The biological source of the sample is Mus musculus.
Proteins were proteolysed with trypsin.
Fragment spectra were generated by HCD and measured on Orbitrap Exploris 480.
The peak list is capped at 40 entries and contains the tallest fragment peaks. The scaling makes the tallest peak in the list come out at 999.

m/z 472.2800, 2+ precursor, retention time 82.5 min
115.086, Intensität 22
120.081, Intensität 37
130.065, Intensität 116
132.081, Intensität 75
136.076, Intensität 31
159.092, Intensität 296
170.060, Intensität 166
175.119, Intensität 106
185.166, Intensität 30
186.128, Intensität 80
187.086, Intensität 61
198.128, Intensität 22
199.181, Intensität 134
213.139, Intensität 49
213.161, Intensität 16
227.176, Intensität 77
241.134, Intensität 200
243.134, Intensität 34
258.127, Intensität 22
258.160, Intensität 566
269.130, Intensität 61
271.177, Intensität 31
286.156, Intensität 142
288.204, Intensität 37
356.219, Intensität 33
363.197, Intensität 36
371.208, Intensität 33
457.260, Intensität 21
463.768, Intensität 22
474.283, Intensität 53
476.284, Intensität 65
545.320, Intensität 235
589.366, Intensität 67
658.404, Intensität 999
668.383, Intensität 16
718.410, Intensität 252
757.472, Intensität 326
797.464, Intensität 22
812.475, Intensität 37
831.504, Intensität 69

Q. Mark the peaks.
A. 175.119 (y1 +R) | 288.204 (y2 +L) | 474.283 (y3 +W) | 545.320 (y4 +A) | 658.404 (y5 +L) | 757.472 (y6 +V) | 286.156 (b2 +WV) | 271.177 (y2-NH3) | 457.260 (y3-NH3) | 258.160 (a2) | 463.768 (precursor-NH3(2+)) | 185.166 (internal VL-CO) | 213.161 (internal VL) | 371.208 (internal LAW) | 159.092 (W immonium)

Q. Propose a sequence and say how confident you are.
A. WVLAWLR (0.99)